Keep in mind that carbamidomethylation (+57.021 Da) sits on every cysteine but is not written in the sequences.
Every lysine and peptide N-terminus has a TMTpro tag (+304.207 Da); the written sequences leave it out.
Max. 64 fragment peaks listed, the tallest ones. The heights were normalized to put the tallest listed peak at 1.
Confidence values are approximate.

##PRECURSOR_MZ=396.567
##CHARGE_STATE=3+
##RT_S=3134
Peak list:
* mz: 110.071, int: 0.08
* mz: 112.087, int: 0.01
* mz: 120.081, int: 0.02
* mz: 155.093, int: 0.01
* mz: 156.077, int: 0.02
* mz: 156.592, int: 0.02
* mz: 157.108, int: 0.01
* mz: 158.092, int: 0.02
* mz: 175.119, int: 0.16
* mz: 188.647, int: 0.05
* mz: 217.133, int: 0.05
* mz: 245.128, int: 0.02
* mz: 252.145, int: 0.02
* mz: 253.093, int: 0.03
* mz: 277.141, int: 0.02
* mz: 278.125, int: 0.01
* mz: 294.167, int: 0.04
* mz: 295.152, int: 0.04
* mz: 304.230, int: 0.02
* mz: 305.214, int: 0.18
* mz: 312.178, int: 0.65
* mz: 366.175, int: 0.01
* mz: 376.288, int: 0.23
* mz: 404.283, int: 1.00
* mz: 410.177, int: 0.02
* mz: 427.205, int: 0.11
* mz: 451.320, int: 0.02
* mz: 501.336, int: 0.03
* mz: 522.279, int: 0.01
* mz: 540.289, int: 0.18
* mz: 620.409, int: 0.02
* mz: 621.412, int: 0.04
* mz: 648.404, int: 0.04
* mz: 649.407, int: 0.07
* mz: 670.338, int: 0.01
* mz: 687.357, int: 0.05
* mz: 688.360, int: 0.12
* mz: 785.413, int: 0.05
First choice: VPFLDHR
P(correct): 0.99
Not ruled out: none found
Modified residues: only the fixed ones
Calculated mass: 1186.6783 Da
Matched intensity: 87%
Protein match: Asparagine synthetase [glutamine-hydrolyzing] (Asns, P49088)
Observed mass: 1186.679 Da
Annotation: 110.071 (imm(H)); 112.087 (imm(R-NH3)); 120.081 (imm(F)); 156.592 (y2²⁺); 157.108 (y1-H2O); 158.092 (y1-NH3); 175.119 (y1); 217.133 (int PF-CO); 245.128 (int PF); 253.093 (int DH); 294.167 (y2-H2O); 295.152 (y2-NH3); 305.214 (cleaved tag); 312.178 (y2); 366.175 (int LDH); 376.288 (a1); 404.283 (b1); 410.177 (y3-NH3); 427.205 (y3); 501.336 (b2); 522.279 (y4-H2O); 540.289 (y4); 620.409 (a3); 648.404 (b3); 687.357 (y5)

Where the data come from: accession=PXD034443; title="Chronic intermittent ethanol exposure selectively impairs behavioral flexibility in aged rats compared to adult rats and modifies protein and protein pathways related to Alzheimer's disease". Origin (species): Rattus norvegicus. Experimental condition: material: hippocampus; time: aged (70 weeks old at start); tmt mix: ethanol gavage and water gavage rats; fraction: 11. The proteins underwent trypsin digestion. Analysis was carried out on Q Exactive HF.